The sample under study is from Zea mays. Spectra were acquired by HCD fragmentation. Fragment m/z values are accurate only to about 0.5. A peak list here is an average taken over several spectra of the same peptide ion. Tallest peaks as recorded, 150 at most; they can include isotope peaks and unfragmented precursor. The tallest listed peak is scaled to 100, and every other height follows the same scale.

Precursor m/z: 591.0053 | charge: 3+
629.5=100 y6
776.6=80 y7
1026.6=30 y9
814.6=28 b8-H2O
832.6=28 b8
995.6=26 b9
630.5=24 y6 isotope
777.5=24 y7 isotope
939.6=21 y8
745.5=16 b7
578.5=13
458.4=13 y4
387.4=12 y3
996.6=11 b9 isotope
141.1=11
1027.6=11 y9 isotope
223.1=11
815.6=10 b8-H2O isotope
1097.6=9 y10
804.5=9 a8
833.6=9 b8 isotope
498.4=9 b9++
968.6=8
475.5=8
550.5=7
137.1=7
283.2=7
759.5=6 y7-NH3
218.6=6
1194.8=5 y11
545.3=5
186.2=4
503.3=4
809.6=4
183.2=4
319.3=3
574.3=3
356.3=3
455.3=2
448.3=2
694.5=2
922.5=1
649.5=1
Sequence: LRPPLPASYFGNAIVR - 0.99